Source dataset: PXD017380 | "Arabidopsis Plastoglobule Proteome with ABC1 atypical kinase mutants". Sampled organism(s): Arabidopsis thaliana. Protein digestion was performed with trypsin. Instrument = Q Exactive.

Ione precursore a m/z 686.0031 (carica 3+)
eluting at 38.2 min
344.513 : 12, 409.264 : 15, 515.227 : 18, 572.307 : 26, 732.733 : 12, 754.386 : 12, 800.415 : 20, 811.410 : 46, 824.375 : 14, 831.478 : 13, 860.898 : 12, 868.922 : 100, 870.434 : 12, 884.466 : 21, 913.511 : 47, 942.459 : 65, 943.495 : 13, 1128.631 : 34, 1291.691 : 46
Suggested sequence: ATFDNSEYSKLIDYYVK
Certainty: 0.99
Close rivals: none
PTMs: none; Theoretical neutral mass: 2054.9837 Da; Mass error: +1.8 ppm; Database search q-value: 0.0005; Observed mass: 2054.987 Da
Peak annotations:
ion	m/z
y4	572.307
y12++	754.386
y6	800.415
y13++	811.410
b14++	824.375
y14++	868.922
y7	913.511
y15++	942.459
y9	1128.631
y10	1291.691